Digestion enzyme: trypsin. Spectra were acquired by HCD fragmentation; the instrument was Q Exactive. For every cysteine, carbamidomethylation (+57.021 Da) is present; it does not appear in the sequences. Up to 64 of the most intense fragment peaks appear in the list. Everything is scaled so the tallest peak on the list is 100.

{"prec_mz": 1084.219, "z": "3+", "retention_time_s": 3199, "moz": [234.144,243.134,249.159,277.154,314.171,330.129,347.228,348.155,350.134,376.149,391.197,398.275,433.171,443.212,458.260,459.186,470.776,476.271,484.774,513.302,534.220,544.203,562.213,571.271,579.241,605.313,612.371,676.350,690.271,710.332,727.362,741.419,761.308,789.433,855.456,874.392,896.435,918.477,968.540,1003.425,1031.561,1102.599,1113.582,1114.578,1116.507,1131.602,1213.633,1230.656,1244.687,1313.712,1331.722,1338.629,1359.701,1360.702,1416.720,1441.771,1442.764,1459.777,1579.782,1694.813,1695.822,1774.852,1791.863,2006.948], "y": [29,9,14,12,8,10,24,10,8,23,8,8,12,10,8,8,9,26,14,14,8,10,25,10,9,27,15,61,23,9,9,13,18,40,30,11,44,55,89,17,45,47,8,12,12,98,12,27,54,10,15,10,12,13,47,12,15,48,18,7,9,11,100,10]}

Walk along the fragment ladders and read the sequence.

The neutral mass is 3249.635 Da for the 3+ precursor at m/z 1084.219.

y ladder, read from the C-terminal end, beginning with water plus a proton (19.018):
y2 234.144: +215.126 = a mass that would fit K + S
y3 347.228: +113.084 = L/I
y4 476.271: +129.043 = E
y5 605.313: +129.042 = E
y6 676.350: +71.037 = A
y7 789.433: +113.083 = L/I
y8 918.477: +129.044 = E
y9 1031.561: +113.084 = L/I
y10 1102.599: +71.038 = A
y11 1230.656: +128.057 = Q
y12 1359.701: +129.045 = E
y13 1416.720: +57.019 = G
y14 1579.782: +163.062 = Y
y15 1694.813: +115.031 = D
y16 1791.863: +97.050 = P
y18 2006.948: +215.085 = a mass that would fit N + T, or Q + S
Final y -> MH+: 1243.69 = an unassigned stretch

Stepping through the b ions from the N-terminus, beginning from a proton (1.007):
b 398.275: +397.268 = an unassigned stretch
b 513.302: +115.027 = D
b 612.371: +99.069 = V
b 741.419: +129.048 = E
b 855.456: +114.037 = N
b 968.540: +113.084 = L/I
b 1131.602: +163.062 = Y
b 1244.687: +113.085 = L/I
b 1331.722: +87.035 = S
b 1459.777: +128.055 = Q

What the steps support is <397.268>DVENLYLSQPDYGEQALELAEEL<215.126>; they leave the rest open. L stands for leucine or isoleucine, which have the same mass.

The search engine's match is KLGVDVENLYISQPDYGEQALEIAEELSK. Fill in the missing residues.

397.268 Da is KLGV, whose residues add up to 397.269.
215.126 Da is SK, whose residues add up to 215.127.
Whole peptide: calculated 3249.629 Da, measured 3249.635.

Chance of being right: 0.99
Ion assignments: y16 1791.863 | b10 1131.602 | b9 968.540 | y6 676.350 | y8 918.477 | b11 1244.687 | b13 1459.777 | y10 1102.599 | y13 1416.720 | y9 1031.561 | y16²⁺ 896.435 | y7 789.433 | b8 855.456 | y2 234.144 | y5 605.313 | y11 1230.656 | y4 476.271 | internal-PDYGE 562.213 | y3 347.228 | internal-PDY 376.149 | internal-PDYGEQ 690.271 | y14 1579.782 | b13-H2O iso1 1442.764 | b12 1331.722 | b6 612.371 | internal-LY-CO 249.159 | b9²⁺ 484.774 | b5 513.302 | b7 741.419 | y12 iso1 1360.702 | y11-NH3 1213.633 | internal-PDYG 433.171 | b13-H2O 1441.771 | y12 1359.701 | b10-NH3 1114.578 | internal-LY 277.154 | y18 2006.948 | internal-AEE 330.129 | b12-H2O 1313.712 | internal-VDVE 443.212 | internal-LE 243.134 | y15 iso1 1695.822 | b4 398.275 | internal-VDV 314.171 | b10-H2O 1113.582 | internal-YGE 350.134 | internal-NLY 391.197 | y4-H2O 458.260 | y15 1694.813